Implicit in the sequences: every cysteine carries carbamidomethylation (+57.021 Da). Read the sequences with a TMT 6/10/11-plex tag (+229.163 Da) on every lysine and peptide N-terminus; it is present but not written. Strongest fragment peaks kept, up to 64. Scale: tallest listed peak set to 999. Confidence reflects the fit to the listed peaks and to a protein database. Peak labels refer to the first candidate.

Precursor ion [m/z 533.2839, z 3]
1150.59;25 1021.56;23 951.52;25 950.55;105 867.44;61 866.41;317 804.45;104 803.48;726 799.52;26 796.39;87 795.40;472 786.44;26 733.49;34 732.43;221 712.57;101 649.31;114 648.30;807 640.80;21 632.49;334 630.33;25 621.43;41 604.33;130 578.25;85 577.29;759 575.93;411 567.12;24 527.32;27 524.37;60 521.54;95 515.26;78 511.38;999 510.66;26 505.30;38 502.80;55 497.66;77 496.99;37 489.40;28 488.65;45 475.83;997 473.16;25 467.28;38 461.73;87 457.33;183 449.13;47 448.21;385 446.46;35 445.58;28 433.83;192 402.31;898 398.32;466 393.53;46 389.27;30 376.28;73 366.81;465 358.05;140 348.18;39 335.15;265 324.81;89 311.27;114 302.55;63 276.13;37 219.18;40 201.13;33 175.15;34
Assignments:
y1+ +R: 175.15
y2+ +C: 335.15
y3+ +L: 448.21
y4+ +E: 577.29
y5+ +A: 648.30
y5++: 324.81
y6+ +F: 795.40
y6++: 398.32
y7+ +A: 866.41
y7++: 433.83
y8++ +Q: 497.66
b2+ +LN: 457.33
b3+ +F: 604.33
b4+ +Q: 732.43
b4++: 366.81
b5+ +A: 803.48
b5++: 402.31
b6+ +F: 950.55
b6++: 475.83
b7+ +A: 1021.56
b7++: 511.38
b8+ +E: 1150.59
b8++: 575.93
b9++ +L: 632.49
b10++ +C: 712.57
y5-H2O+: 630.33
y6-H2O++: 389.27
b5-NH3+: 786.44
y3+ isotope: 449.13
y4+ isotope: 578.25
y5+ isotope: 649.31
b4+ isotope: 733.49
y6+ isotope: 796.39
b5+ isotope: 804.45
y7+ isotope: 867.44
b6+ isotope: 951.52
Best candidate: LNFQAFAELCR (0.99)
Mods: only the fixed ones
Elemental formula: C69[13C]4H113N18[15N]O19S
Intensity explained: 88%
Bonds covered: 9 of 10
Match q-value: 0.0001
Source protein: Inositol-tetrakisphosphate 1-kinase (ITPK1, Q13572)
Order not shown by the fragments: L1-N2

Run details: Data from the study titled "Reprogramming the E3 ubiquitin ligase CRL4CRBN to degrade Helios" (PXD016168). Biological source: Homo sapiens. Conditions of this sample: run type: fraction series; strain: Jurkat; material: cells; health: T-cell acute lymphoblastic leukemia cell line; time: 4 hours; tmt channels: vehicle (DMSO) x3, ALV1 1 µM, ALV2 1 µM; fraction: 3. The digestion used trypsin. The fragmentation method was CID, and the measurements were made on Orbitrap Fusion Lumos. Fragment tolerance: 0.5 m/z.